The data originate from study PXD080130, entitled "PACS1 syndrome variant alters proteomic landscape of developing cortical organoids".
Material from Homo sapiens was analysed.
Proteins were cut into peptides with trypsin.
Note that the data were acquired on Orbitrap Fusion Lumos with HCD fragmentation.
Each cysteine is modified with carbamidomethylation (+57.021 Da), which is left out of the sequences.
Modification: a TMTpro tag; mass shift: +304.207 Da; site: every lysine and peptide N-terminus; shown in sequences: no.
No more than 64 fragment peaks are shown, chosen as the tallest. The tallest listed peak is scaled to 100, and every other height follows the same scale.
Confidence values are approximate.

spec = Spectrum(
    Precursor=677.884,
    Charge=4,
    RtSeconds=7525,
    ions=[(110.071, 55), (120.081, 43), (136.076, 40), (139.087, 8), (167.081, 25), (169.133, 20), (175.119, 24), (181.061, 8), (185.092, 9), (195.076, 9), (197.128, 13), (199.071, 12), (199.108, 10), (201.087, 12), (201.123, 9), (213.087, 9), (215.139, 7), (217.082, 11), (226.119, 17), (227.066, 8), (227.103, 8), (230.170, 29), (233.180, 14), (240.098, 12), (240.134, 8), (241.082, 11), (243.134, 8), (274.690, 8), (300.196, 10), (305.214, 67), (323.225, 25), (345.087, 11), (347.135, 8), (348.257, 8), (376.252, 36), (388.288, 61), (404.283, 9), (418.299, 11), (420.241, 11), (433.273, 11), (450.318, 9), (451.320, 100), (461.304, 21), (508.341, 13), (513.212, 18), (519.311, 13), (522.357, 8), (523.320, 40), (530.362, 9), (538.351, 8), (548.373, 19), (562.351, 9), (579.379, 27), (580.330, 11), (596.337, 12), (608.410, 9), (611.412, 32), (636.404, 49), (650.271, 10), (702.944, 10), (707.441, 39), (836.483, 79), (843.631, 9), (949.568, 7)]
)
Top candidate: AFLAELEQNS[Phospho]PKIQK
Posterior probability: 0.99
Molecular formula: C101[13C]21H202N23[15N]6O36P | Intensity explained: 44% | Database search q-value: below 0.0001 | Organism: Homo sapiens | Neutral mass: 2707.507 Da
Ion assignments:
- 451.320: y1+
- 579.379: y2+
- 611.412: y5++
- 376.252: b1+
- 523.320: b2+
- 636.404: b3+
- 707.441: b4+
- 836.483: b5+
- 949.568: b6+
- 562.351: y2-NH3+
- 702.944: y7-H3PO4++
- 348.257: a1+
- 608.410: a3+
- 120.081: imm(F)
- 305.214: cleaved tag